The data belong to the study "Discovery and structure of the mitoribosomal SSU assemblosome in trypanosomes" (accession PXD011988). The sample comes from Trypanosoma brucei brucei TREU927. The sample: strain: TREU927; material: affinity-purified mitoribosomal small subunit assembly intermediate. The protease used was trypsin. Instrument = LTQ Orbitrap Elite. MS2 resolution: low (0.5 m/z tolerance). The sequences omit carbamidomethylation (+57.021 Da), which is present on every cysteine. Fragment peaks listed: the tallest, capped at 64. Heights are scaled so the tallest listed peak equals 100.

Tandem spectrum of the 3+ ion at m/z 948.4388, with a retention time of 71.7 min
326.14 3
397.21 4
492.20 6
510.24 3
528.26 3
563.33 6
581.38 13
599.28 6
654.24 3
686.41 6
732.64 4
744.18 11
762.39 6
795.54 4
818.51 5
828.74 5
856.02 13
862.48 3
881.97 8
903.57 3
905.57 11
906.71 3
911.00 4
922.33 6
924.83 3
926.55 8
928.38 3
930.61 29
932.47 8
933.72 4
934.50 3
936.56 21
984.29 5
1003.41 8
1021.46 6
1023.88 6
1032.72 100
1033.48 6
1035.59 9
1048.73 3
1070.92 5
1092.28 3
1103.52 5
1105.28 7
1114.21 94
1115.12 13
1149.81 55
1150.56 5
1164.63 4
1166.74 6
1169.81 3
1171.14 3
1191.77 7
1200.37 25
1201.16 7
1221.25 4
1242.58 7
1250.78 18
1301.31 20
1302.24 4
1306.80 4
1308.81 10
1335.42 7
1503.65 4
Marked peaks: -
First choice: unassigned
Neutral mass: 2842.295 Da